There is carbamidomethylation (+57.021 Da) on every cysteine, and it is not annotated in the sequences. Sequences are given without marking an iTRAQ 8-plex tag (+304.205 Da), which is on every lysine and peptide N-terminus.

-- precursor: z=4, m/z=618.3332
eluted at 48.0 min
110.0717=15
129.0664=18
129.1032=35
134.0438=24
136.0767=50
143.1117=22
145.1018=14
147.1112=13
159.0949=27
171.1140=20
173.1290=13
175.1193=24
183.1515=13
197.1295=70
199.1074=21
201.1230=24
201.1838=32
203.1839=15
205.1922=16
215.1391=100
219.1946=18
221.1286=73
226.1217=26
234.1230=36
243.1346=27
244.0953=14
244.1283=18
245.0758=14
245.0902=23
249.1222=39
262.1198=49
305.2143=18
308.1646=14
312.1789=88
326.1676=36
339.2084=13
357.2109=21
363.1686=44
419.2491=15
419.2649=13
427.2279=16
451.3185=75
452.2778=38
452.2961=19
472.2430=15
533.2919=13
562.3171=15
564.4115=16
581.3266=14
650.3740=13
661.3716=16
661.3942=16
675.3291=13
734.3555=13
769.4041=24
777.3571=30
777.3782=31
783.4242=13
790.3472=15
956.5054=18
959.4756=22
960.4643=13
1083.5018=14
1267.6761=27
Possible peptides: {"NNEDISIIPPLFTVSVDHR": "90%"}
Modified residues: only the fixed ones
Monoisotopic mass: 2469.3170 Da
Precursor error: -5.4 ppm
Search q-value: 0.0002
Protein match: Translocon-associated protein subunit delta (SSR4, A0ABI7VS97)
Protein positions: 308-326
Protein's organism: Felis catus
Measured neutral mass: 2469.304 Da
Residues the ladder does not order: E3-D4, I5-I8, P9-D17
Labelled peaks:
| m/z | ion |
|---|---|
| 110.0717 | H immonium |
| 175.1193 | y1 |
| 305.2143 | tag ion |
| 312.1789 | y2 |
| 419.2491 | b1 |
| 472.2430 | y8-NH3^2+ |
| 533.2919 | b2 |
| 777.3782 | b4 |
| 959.4756 | b6-H2O |
| 960.4643 | b6-NH3 |
| 1267.6761 | y11 |

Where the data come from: The sample was taken from Felis catus. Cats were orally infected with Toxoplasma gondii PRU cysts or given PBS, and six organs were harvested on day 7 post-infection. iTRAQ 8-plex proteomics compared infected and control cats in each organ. The sample: time: 7 days post-infection. enzyme=trypsin. What were the spectra measured on? TripleTOF 5600.